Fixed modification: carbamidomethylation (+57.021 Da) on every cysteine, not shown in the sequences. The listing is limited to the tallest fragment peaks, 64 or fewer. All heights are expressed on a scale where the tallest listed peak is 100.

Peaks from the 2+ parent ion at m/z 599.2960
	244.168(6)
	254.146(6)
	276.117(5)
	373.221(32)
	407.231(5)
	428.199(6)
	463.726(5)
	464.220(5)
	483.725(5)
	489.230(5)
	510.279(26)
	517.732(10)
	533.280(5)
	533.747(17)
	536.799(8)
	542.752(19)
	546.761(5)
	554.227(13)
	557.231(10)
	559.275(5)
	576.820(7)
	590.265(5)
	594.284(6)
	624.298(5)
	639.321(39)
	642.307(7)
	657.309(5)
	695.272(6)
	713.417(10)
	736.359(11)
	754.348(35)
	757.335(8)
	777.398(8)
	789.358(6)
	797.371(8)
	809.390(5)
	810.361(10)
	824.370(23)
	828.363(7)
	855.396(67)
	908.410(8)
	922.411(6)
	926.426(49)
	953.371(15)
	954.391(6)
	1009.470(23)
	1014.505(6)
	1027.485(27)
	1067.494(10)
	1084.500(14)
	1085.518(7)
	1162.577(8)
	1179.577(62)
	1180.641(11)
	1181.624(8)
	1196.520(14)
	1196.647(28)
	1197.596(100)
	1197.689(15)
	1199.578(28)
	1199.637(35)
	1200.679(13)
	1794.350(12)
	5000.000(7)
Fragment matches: 373.221 y3, 510.279 y4, 639.321 y5, 754.348 y6, 855.396 y7, 428.199 y7++, 926.426 y8, 463.726 y8++, 1027.485 y9, 1084.500 y10, 542.752 y10++, 559.275 b6, 922.411 b9, 908.410 y8-H2O, 1009.470 y9-H2O, 1067.494 y10-NH3, 533.747 y10-H2O++, 254.146 b3-H2O, 244.168 a3
Suggested sequence: LGTATDEHPTR
ID confidence: secure, 99%
PTMs: none
Chemical formula: C49H80N16O19
Calculated monoisotopic mass: 1196.5786 Da
Explained intensity: 40%

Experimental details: The sample analysed here came from Adineta vaga. Enzyme used for proteolysis: trypsin. The measurements were made on timsTOF Pro.